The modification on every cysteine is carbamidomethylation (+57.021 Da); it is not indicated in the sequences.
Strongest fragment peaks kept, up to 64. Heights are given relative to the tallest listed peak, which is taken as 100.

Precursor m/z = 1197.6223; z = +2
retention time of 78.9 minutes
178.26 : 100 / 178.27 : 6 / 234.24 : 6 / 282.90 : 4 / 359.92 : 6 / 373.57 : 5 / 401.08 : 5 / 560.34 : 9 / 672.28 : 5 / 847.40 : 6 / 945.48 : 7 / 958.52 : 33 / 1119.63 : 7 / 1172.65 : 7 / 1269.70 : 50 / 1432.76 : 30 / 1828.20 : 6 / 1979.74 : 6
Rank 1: LLSSAFDEVYPTLPSDVQTAIK
Estimated confidence: 60%
Ions assigned:
560.34 → y5+
958.52 → y9+
1172.65 → y11+
1269.70 → y12+
1432.76 → y13+

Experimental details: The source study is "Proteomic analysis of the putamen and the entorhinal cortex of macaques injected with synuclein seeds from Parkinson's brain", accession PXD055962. Protein cleavage by trypsin. Spectra were recorded on Orbitrap Fusion Lumos using HCD fragmentation.